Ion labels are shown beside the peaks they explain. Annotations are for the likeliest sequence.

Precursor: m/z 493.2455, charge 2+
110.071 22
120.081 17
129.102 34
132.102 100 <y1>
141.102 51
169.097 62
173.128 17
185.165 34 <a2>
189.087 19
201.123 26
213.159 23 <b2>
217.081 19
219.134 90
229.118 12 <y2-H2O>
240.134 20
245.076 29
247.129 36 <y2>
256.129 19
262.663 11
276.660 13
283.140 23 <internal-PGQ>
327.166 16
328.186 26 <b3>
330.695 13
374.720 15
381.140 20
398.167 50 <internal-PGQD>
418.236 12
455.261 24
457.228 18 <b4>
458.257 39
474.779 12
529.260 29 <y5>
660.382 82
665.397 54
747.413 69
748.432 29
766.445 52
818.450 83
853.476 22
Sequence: VLDEPGQDL [95%]
Chemical formula: C42H68N10O17
Bond coverage: 5 of 8

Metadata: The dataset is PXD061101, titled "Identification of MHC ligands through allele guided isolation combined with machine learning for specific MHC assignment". The biological source of the sample is Homo sapiens. Conditions of this sample: strain: LP-1; material: cell line MHC class I immunopeptides; extract: sequential acetonitrile elution (mix). Digestion: none; peptides measured without protease treatment. Peptides were fragmented with HCD and the spectra were recorded on Q Exactive.